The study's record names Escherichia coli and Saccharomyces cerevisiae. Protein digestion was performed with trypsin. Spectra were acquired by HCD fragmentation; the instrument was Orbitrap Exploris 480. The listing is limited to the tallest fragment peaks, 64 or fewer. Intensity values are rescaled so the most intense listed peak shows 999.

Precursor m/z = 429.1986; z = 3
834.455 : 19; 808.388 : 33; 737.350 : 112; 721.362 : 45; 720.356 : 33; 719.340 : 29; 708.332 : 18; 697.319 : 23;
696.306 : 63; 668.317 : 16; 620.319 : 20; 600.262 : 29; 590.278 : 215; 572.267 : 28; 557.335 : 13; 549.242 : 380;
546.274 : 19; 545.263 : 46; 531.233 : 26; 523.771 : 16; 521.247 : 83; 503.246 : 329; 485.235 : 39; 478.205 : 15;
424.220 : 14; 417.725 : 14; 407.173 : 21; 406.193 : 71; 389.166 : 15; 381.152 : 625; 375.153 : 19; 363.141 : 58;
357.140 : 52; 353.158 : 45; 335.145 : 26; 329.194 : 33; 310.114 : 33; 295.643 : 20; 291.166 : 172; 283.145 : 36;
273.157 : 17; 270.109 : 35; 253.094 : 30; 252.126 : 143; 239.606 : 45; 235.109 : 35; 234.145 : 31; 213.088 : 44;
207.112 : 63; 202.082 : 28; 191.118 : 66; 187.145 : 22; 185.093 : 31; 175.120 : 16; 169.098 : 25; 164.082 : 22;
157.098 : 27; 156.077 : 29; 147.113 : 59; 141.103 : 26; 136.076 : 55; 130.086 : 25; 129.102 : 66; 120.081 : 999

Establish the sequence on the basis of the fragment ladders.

Precursor: m/z 429.1986; charge: 3+; neutral mass: 1284.574 Da.

With water plus a proton (19.018) as the starting point, the y ladder from the C-terminus reads:
y1 147.113: +128.095 = K
y2 234.145: +87.032 = S
y3 291.166: +57.021 = G
y4 406.193: +115.027 = D
y5 503.246: +97.053 = P
y6 590.278: +87.032 = S
y7 737.350: +147.072 = F
y8 808.388: +71.038 = A
Step from the final y ion to the whole peptide (MH+): 477.19 = an unassigned stretch

b ions read from the N-terminal end; the starting point is a proton (1.007):
b2 253.094: +252.087 = a gap that fits D + H (order open)
b3 310.114: +57.020 = G
b4 381.152: +71.038 = A
b5 478.205: +97.053 = P
b6 549.242: +71.037 = A
b7 696.306: +147.064 = F

Combined: <252.087>GAPAFSPDGSK. These steps give only the mass of each gap.

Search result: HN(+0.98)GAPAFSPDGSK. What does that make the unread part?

HN(+0.98) accounts for the 252.087 gap (calc. 252.086).
The whole peptide comes to 1284.573 Da, against 1284.574 measured.

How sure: confident
Assignments: {"147.113": "y1 +K", "234.145": "y2 +S", "291.166": "y3 +G", "406.193": "y4 +D", "503.246": "y5 +P", "252.126": "y5++", "590.278": "y6 +S", "295.643": "y6++", "737.350": "y7 +F", "808.388": "y8 +A", "253.094": "b2 +HN(+0.98)", "310.114": "b3 +G", "381.152": "b4 +A", "478.205": "b5 +P", "239.606": "b5++", "549.242": "b6 +A", "696.306": "b7 +F", "129.102": "y1-H2O", "130.086": "y1-NH3", "273.157": "y3-H2O", "389.166": "y4-NH3", "485.235": "y5-H2O", "572.267": "y6-H2O", "719.340": "y7-H2O", "363.141": "b4-H2O", "531.233": "b6-H2O", "353.158": "a4", "521.247": "a6", "668.317": "a7", "141.103": "int AP-CO", "157.098": "int SP-CO", "169.098": "int AP", "185.093": "int SP", "207.112": "int FS-CO", "213.088": "int PD", "235.109": "int FS", "270.109": "int PDG", "357.140": "int SPDG", "120.081": "Imm-F"}